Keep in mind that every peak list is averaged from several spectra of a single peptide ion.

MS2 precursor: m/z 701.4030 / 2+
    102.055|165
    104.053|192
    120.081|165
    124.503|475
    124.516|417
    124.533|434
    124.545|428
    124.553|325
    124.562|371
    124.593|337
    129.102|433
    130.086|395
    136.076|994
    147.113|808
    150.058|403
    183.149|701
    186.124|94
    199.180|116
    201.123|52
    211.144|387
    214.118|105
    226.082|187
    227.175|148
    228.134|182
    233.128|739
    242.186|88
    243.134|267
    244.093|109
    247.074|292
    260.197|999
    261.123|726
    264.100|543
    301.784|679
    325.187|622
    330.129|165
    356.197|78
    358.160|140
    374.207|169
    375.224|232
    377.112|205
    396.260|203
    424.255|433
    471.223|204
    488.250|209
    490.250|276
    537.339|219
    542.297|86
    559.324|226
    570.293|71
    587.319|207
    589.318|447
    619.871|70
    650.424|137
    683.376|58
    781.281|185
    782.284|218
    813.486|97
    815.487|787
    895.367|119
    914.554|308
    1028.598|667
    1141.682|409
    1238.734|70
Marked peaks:
y1-18: 129.102
y1-17: 130.086
imm Y: 136.076
y1: 147.113
internal PL-28: 183.149
internal NV-28: 186.124
internal LI-28: 199.180
internal PL: 211.144
internal NV: 214.118
internal LI: 227.175
internal LN: 228.134
a2: 233.128
y2-18: 242.186
y2: 260.197
b2: 261.123
internal PLN: 325.187
internal VDD: 330.129
b3-18: 356.197
b3: 374.207
y3: 375.224
internal PLNV: 424.255
b4-17: 471.223
b4: 488.250
y4: 490.250
internal PLNVL: 537.339
a5: 559.324
b5-17: 570.293
b5: 587.319
y5: 589.318
y11^2+: 619.871
internal PLNVLI: 650.424
b6-17: 683.376
b7: 813.486
y7: 815.487
y8: 914.554
y9: 1028.598
y10: 1141.682
y11: 1238.734
Rank 1: YPLNVLIVDDIK
Match confidence: secure
Formula: C66H108N14O19
Theoretical neutral mass: 1400.7915 Da
Explained intensity: 65%
Backbone bonds with an ion: 10 of 11
Protein: Altronate oxidoreductase (uxaB, P0A6L7)
Species: Escherichia coli

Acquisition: Organism: Escherichia coli. Ions fragmented via HCD.